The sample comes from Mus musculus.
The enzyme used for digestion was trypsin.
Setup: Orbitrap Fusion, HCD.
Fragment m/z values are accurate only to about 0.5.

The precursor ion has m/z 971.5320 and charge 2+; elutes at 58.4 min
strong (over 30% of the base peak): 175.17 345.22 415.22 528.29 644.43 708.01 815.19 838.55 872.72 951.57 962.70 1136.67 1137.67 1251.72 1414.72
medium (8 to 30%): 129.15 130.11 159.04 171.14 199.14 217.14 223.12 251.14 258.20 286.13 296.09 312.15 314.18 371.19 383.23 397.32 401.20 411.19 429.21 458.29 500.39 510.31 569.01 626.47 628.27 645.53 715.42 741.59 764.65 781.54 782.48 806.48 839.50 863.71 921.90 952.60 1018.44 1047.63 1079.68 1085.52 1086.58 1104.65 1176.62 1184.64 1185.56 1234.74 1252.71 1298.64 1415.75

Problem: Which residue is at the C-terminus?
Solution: It is arginine (R).

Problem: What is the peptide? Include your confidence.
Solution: VVDTLYDGKLGHWLAVR
Probability correct: 0.99

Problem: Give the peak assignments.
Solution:
175.17 → y1
345.22 → y3
458.29 → y4
644.43 → y5
781.54 → y6
838.55 → y7
951.57 → y8
1079.68 → y9
1136.67 → y10
569.01 → y10²⁺
1251.72 → y11
1414.72 → y12
708.01 → y12²⁺
764.65 → y13²⁺
815.19 → y14²⁺
872.72 → y15²⁺
199.14 → b2
314.18 → b3
415.22 → b4
528.29 → b5
806.48 → b7
1104.65 → b10
1298.64 → b12
296.09 → b3-H2O
397.32 → b4-H2O
510.31 → b5-H2O
171.14 → a2
286.13 → a3
500.39 → a5
626.47 → y11²⁺ or y5-H2O
962.70 → precursor-H2O²⁺
159.04 → imm. W
645.53 → y5 isotope
782.48 → y6 isotope
839.50 → y7 isotope
952.60 → y8 isotope
1137.67 → y10 isotope
1252.71 → y11 isotope
1415.75 → y12 isotope

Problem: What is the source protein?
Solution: Tight junction protein 2 (Tjp2, Q9Z0U1), residues 613 to 629.

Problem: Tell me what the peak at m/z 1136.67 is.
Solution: The peak at m/z 1136.67 is the ion y10, which here means the last 10 residues (GKLGHWLAVR), charge 1+.

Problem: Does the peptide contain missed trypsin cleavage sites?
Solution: 1: after K9.

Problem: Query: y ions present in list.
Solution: y1, y3, y4, y5, y6, y7, y8, y9, y10, y11, y12, y13, y14 and y15.